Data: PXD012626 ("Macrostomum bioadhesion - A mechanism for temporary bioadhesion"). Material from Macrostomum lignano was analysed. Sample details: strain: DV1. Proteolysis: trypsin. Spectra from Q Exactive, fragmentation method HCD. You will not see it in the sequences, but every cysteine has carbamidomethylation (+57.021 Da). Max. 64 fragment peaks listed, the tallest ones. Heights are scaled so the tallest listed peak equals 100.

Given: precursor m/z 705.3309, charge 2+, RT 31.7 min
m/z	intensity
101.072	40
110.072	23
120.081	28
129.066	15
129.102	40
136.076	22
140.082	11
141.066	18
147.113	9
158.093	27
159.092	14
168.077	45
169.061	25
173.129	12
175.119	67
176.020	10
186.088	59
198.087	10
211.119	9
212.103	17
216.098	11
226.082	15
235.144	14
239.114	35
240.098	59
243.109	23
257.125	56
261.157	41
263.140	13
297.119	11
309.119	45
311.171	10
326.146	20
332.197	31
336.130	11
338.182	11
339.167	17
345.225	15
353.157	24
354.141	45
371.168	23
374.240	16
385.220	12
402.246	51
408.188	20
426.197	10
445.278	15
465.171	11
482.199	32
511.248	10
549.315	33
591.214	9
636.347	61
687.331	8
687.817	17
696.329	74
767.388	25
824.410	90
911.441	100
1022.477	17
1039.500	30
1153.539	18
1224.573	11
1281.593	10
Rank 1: QGANQSGMSFGGIR 0.99
Molecular formula: C57H92N20O20S
Cleavages seen: 12 of 13
Order not fixed by the main ion series: G12-I13
Fragment annotation: y1 at 175.12, y3 at 345.23, y4 at 402.25, y5 at 549.32, y6 at 636.35, y7 at 767.39, y8 at 824.41, y9 at 911.44, y10 at 1039.50, y11 at 1153.54, y12 at 1224.57, y13 at 1281.59, b2 at 186.09, b3 at 257.13, b4 at 371.17, y4-NH3 at 385.22, y10-NH3 at 1022.48, y10-H2O^2 at 511.25, b2-H2O at 168.08, b2-NH3 at 169.06, b3-H2O at 239.11, b3-NH3 at 240.10, b4-H2O at 353.16, b4-NH3 at 354.14, b5-NH3 at 482.20, a1 at 101.07, a2 at 158.09, precursor-H2O^2 at 696.33, GA internal at 129.07, QS-H2O internal at 198.09, QS internal at 216.10, NQ internal at 243.11, immonium F at 120.08